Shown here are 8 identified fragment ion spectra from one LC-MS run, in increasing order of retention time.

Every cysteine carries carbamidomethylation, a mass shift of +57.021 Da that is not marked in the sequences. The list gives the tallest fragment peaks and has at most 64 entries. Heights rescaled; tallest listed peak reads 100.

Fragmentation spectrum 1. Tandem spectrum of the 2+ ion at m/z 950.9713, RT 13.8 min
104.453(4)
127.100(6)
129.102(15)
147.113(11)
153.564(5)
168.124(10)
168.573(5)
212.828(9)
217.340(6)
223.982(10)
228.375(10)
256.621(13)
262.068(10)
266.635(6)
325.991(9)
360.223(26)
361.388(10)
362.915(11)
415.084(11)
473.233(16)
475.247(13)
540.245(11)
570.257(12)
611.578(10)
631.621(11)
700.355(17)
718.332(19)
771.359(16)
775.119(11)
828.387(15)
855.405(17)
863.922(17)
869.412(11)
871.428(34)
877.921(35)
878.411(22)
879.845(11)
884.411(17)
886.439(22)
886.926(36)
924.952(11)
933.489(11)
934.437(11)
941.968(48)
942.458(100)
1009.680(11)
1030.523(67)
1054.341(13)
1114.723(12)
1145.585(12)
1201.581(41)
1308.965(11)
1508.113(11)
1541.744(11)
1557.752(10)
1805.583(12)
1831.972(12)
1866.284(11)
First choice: KSQENLGNPSKNEDNVK
Probability correct: 99%
Cleavages seen: 10 of 16 | Measured neutral mass: 1899.928 Da
Fragment assignments: 129.10 [y1-H2O], 147.11 [y1], 360.22 [y3], 473.23 [b4], 475.25 [y4], 570.26 [b5-NH3], 700.36 [b6], 718.33 [y6], 771.36 [b14^2], 828.39 [b15^2], 869.41 [b16-NH3^2], 871.43 [b8], 877.92 [b16^2], 878.41 [y16-NH3^2], 886.93 [y16^2], 941.97 [precursor-H2O^2], 942.46 [precursor-NH3^2], 1030.52 [y9], 1201.58 [y11], 1541.74 [b14], 1557.75 [y14]

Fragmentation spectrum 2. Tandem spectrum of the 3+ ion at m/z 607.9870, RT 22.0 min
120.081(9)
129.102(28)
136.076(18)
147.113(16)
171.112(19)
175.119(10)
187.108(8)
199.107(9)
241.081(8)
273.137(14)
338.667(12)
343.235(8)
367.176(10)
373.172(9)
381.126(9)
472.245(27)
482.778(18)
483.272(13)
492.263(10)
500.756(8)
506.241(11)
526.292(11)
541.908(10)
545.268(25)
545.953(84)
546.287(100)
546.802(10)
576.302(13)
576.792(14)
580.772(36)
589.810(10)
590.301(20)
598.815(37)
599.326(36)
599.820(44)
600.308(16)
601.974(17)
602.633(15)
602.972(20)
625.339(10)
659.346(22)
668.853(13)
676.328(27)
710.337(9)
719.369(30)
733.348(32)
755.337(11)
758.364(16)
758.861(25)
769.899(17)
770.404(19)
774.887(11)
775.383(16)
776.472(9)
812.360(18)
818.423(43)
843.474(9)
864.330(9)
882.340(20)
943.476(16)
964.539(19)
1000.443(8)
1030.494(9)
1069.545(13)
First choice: VSPTTSPRPASPVPGSER
Probability correct: 90%
Cleavages seen: 8 of 17 | Measured neutral mass: 1820.939 Da
Fragment assignments: 175.12 [y1], 187.11 [b2], 273.14 [y5^2], 545.27 [y5], 545.95 [y16^3], 546.29 [y16^3 iso1], 589.81 [b12^2], 625.34 [y12^2], 668.85 [y13^2], 719.37 [y14^2], 769.90 [y15^2], 770.40 [y15^2 iso1], 818.42 [y16^2]

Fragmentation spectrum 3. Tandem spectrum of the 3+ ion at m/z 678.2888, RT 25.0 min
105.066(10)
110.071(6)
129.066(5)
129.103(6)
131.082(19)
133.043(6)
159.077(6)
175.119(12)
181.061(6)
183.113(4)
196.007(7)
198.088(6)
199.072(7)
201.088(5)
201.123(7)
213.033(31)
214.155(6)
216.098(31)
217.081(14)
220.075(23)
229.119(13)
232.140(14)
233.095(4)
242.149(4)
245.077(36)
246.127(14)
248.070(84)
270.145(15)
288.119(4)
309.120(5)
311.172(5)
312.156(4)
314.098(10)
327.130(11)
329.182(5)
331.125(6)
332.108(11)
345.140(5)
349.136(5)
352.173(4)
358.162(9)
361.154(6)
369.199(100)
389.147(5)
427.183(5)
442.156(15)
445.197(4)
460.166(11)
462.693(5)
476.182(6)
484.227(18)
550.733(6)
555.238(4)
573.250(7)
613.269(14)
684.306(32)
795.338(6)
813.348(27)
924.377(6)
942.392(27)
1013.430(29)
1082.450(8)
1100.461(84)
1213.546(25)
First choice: SCIDESQISAEEAEDHGR
Probability correct: 99%
Cleavages seen: 14 of 17 | Measured neutral mass: 2031.845 Da
Fragment assignments: 110.07 [H immonium], 131.08 [SA-CO internal], 133.04 [C(cam) immonium], 159.08 [SA internal], 175.12 [y1], 183.11 [IS-H2O internal], 198.09 [SQ-H2O internal], 199.07 [ES-H2O internal], 201.09 [AE internal], 201.12 [IS internal], 214.16 [QI-CO internal], 216.10 [SQ internal], 217.08 [ES internal], 220.08 [a2], 229.12 [ID internal], 232.14 [y2], 242.15 [QI internal], 245.08 [DE internal], 248.07 [b2], 288.12 [SAE internal], 311.17 [SQI-H2O internal], 314.10 [DES-H2O internal], 327.13 [ESQ-H2O internal], 329.18 [SQI internal], 332.11 [DES internal], 345.14 [ESQ internal], 352.17 [y3-NH3], 358.16 [IDE internal], 361.15 [b3], 369.20 [y3], 389.15 [CID internal], 460.17 [DESQ internal], 462.69 [y8-H2O^2], 476.18 [b4], 484.23 [y4], 550.73 [y10^2], 613.27 [y5], 684.31 [y6], 795.34 [y7-H2O], 813.35 [y7], 924.38 [y8-H2O], 942.39 [y8], 1013.43 [y9], 1082.45 [y10-H2O], 1100.46 [y10], 1213.55 [y11]

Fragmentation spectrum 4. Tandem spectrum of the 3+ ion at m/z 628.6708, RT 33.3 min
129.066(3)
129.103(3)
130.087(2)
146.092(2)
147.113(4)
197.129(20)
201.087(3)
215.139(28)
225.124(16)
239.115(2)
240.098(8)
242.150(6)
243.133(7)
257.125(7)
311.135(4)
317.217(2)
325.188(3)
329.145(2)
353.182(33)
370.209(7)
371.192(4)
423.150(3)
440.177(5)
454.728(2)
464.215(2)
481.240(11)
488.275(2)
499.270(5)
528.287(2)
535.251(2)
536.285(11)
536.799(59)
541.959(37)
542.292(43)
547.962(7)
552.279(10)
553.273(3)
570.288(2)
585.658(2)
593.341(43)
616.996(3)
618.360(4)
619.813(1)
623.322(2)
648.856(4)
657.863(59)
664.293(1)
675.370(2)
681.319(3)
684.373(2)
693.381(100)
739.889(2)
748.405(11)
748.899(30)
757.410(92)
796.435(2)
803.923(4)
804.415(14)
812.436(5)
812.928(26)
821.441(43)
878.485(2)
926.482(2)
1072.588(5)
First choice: ELQQAELPNRSPGFGIK
Probability correct: 99%
Cleavages seen: 11 of 16 | Measured neutral mass: 1882.991 Da
Fragment assignments: 129.10 [y1-H2O], 130.09 [y1-NH3], 147.11 [y1], 201.09 [AE internal], 215.14 [a2], 225.12 [b2-H2O], 242.15 [LQ internal], 243.13 [b2], 257.13 [QQ internal], 311.14 [QAE-H2O internal], 317.22 [y3], 325.19 [LPN internal], 329.15 [QAE internal], 353.18 [b3-H2O], 370.21 [LQQ internal], 371.19 [b3], 481.24 [b4-H2O], 488.28 [y9^2], 528.29 [y10-NH3^2], 536.80 [y10^2], 542.29 [a5], 547.96 [y15^3], 552.28 [b5-H2O], 570.29 [b5], 585.66 [y16^3], 593.34 [y11^2], 618.36 [y6], 648.86 [y12-H2O^2], 657.86 [y12^2], 681.32 [b6-H2O], 684.37 [y13-H2O^2], 693.38 [y13^2], 748.41 [y14-H2O^2], 748.90 [y14-NH3^2], 757.41 [y14^2], 812.44 [y15-H2O^2], 812.93 [y15-NH3^2], 821.44 [y15^2], 1072.59 [y10]

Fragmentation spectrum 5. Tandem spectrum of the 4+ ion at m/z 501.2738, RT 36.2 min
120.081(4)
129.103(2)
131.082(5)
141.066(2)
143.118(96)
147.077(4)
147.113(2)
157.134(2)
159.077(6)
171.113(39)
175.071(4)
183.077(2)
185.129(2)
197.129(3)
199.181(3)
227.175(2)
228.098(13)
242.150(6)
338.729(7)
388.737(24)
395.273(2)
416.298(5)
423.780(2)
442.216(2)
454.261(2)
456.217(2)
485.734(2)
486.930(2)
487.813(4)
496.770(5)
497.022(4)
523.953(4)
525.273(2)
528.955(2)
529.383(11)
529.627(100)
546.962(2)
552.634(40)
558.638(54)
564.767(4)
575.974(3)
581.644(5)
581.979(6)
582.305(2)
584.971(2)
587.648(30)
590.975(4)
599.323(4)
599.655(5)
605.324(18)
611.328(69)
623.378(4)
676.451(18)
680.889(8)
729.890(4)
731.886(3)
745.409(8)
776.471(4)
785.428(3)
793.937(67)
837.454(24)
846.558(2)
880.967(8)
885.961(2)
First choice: GLASSPEDRDQGLFLLRK
Probability correct: 99%
Cleavages seen: 14 of 17 | Measured neutral mass: 2001.066 Da
Fragment assignments: 120.08 [F immonium], 129.10 [y1-H2O], 131.08 [AS-CO internal], 141.07 [AS-H2O internal], 143.12 [a2], 147.08 [SS-CO internal], 147.11 [y1], 157.13 [LA-CO internal], 159.08 [AS internal], 171.11 [b2], 175.07 [SS internal], 185.13 [LA internal], 199.18 [LL-CO internal], 227.18 [LL internal], 242.15 [b3], 338.73 [y5^2], 395.27 [y6^2], 416.30 [y3], 423.78 [y7^2], 454.26 [y11^3], 487.81 [y8^2], 496.77 [precursor-H2O^4], 497.02 [precursor-NH3^4], 529.38 [y4], 529.63 [y13^3], 558.64 [y14^3], 587.65 [y15^3], 611.33 [y16^3], 623.38 [y10^2], 676.45 [y5], 680.89 [y11^2], 745.41 [y12^2], 785.43 [y13-NH3^2], 793.94 [y13^2], 837.45 [y14^2], 846.56 [y7], 880.97 [y15^2]

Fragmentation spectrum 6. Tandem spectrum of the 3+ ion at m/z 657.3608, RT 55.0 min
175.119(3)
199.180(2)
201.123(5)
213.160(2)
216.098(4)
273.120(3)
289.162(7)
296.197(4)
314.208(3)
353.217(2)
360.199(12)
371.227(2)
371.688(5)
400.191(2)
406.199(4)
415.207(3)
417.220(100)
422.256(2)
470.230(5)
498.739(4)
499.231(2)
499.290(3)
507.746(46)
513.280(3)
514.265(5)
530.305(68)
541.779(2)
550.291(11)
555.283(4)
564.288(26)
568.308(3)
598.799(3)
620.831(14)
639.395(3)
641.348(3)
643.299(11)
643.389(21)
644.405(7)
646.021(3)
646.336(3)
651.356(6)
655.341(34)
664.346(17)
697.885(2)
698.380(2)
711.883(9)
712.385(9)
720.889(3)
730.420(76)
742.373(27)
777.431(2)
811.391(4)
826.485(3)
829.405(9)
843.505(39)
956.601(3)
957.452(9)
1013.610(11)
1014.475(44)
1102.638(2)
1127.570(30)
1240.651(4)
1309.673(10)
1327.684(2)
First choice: RDIEEVSQGLLSLLGANR
Probability correct: 99%
Cleavages seen: 14 of 17 | Measured neutral mass: 1969.061 Da
Fragment assignments: 175.12 [y1], 201.12 [LS internal], 216.10 [SQ internal], 273.12 [SQG internal], 289.16 [y2], 296.20 [LLS-H2O internal], 314.21 [LLS internal], 360.20 [y3], 371.23 [GLLS internal], 371.69 [b6^2], 400.19 [y4-NH3], 406.20 [b7-H2O^2], 415.21 [b7^2], 417.22 [y4], 422.26 [y8^2], 470.23 [b8-H2O^2], 498.74 [b9-H2O^2], 499.23 [b9-NH3^2], 507.75 [b9^2], 513.28 [y5-NH3], 514.27 [b4], 530.31 [y5], 555.28 [b10-H2O^2], 564.29 [b10^2], 620.83 [b11^2], 643.30 [b5], 643.39 [y6], 651.36 [precursor-H2O^3], 655.34 [b12-H2O^2], 664.35 [b12^2], 711.88 [b13-H2O^2], 712.39 [b13-H2O^2 iso1], 720.89 [b13^2], 730.42 [y7], 742.37 [b6], 777.43 [b14^2], 811.39 [b7-H2O], 826.49 [y8-NH3], 829.41 [b7], 843.51 [y8], 1013.61 [y10], 1127.57 [b10], 1240.65 [b11], 1309.67 [b12-H2O], 1327.68 [b12]

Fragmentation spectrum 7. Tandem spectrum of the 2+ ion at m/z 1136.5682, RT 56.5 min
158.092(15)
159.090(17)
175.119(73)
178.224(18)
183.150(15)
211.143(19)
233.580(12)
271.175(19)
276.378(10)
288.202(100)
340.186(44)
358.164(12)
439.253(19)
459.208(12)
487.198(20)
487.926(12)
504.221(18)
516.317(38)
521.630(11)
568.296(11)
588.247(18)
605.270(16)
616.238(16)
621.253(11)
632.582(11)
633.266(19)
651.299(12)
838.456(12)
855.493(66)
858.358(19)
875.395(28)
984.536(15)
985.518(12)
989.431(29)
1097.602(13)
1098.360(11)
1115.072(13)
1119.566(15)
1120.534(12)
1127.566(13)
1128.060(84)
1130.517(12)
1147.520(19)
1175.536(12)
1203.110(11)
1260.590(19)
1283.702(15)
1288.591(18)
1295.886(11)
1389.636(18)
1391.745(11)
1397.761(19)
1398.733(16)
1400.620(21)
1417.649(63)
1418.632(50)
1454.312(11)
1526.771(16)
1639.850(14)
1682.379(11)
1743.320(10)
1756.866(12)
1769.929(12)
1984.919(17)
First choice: RSMEELENWLEPIEVELR
Probability correct: 99%
Cleavages seen: 11 of 17 | Measured neutral mass: 2271.122 Da
Fragment assignments: 158.09 [y1-NH3], 159.09 [W immonium], 175.12 [y1], 183.15 [PI-CO internal], 211.14 [PI internal], 271.18 [y2-NH3], 288.20 [y2], 340.19 [LEP internal], 439.25 [PIEV internal], 487.20 [b4-NH3], 504.22 [b4], 516.32 [y4], 568.30 [PIEVE internal], 605.27 [a5], 616.24 [b5-NH3], 633.27 [b5], 838.46 [y7-NH3], 855.49 [y7], 858.36 [b7-NH3], 875.40 [b7], 984.54 [y8], 989.43 [b8], 1097.60 [y9], 1127.57 [precursor-H2O^2], 1128.06 [precursor-NH3^2], 1147.52 [a9], 1175.54 [b9], 1283.70 [y10], 1288.59 [b10], 1397.76 [y11], 1400.62 [b11-NH3], 1417.65 [b11], 1526.77 [y12], 1639.85 [y13], 1984.92 [b16]

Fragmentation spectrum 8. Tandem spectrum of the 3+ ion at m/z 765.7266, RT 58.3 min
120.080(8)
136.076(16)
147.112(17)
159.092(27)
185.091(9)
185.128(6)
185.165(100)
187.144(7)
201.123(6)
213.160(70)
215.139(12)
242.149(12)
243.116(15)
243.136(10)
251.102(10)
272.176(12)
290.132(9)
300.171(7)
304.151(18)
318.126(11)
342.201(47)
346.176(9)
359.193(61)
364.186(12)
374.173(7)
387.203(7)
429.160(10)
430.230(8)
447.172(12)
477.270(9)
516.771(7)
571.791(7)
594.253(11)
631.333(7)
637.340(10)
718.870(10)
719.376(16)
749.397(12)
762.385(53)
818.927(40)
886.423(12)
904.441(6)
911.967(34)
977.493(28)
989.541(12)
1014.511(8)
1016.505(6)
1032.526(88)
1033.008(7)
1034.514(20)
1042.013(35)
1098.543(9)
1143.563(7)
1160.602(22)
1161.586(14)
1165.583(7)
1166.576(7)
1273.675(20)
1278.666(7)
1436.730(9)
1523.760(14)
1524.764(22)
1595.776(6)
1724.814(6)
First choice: VLEMWLSYLQPWRYAPDK
Probability correct: 99%
Cleavages seen: 14 of 17 | Measured neutral mass: 2294.158 Da
Fragment assignments: 136.08 [Y immonium], 147.11 [y1], 159.09 [W immonium], 185.17 [a2], 201.12 [LS internal], 213.16 [b2], 215.14 [LE-CO internal], 242.15 [LQ internal], 243.14 [LE internal], 251.10 [SY internal], 272.18 [WL-CO internal], 290.13 [MW-CO internal], 300.17 [WL internal], 318.13 [MW internal], 342.20 [b3], 346.18 [LSY-H2O internal], 359.19 [y3], 364.19 [LSY internal], 374.17 [LEM internal], 387.20 [WLS internal], 429.16 [EMW-H2O internal], 430.23 [y4], 447.17 [EMW internal], 477.27 [LSYL internal], 516.77 [y8^2], 571.79 [y9-H2O^2], 637.34 [y10^2], 718.87 [y11^2], 719.38 [y11^2 iso1], 749.40 [y6], 762.39 [y12^2], 818.93 [y13^2], 911.97 [y14^2], 977.49 [y15^2], 1014.51 [y8-H2O], 1032.53 [y8], 1033.01 [y16-H2O^2], 1042.01 [y16^2], 1098.54 [y17^2], 1143.56 [y9-NH3], 1160.60 [y9], 1273.68 [y10], 1436.73 [y11], 1523.76 [y12], 1524.76 [y12 iso1]

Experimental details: Sample details: run type: standard. Fragment ions were generated by HCD. The peptides are synthetic standards.